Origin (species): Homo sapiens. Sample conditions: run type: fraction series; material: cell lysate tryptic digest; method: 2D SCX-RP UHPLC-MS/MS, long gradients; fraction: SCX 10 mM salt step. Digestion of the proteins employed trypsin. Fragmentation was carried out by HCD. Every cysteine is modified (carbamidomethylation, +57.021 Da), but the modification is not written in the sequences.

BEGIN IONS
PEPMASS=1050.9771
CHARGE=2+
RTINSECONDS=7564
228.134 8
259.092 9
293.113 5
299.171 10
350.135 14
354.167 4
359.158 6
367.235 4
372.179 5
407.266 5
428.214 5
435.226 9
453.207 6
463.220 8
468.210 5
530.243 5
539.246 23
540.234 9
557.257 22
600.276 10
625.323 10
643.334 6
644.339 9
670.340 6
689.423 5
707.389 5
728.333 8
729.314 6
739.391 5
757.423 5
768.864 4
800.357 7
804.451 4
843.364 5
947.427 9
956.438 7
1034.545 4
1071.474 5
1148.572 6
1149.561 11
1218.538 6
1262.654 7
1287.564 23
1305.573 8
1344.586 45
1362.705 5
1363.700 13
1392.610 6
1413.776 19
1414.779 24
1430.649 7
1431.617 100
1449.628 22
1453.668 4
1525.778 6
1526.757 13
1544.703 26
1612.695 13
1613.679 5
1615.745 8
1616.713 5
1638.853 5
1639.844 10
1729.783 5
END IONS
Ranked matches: {"EELNAISGPNEFAEFYN[Deamidated]R": 0.99}
Mods: deamidation on N17 | Monoisotopic mass: 2099.9436 Da | Matched intensity: 51% | Bond coverage: 12 of 17 | Protein: Splicing factor 3A subunit 3 (SF3A3, Q12874) | Location: 70-87 | Protein's organism: Homo sapiens | Measured neutral mass: 2099.940 Da | Order not fixed by the main ion series: P9-E11, Y16-R18
Fragment assignments: y_3 453.207, y_4 600.276, y_5 729.314, y_6 800.357, y_7 947.427, y_10 1287.564, y_11 1344.586, y_12 1431.617, y_13 1544.703, y_14 1615.745, y_15 1729.783, b_2 259.092, b_3 372.179, b_5 557.257, b_6 670.340, b_3-H2O 354.167, b_4-H2O 468.210, b_5-H2O 539.246, b_5-NH3 540.234, internal LN 228.134, internal LNA 299.171, internal ELNA 428.214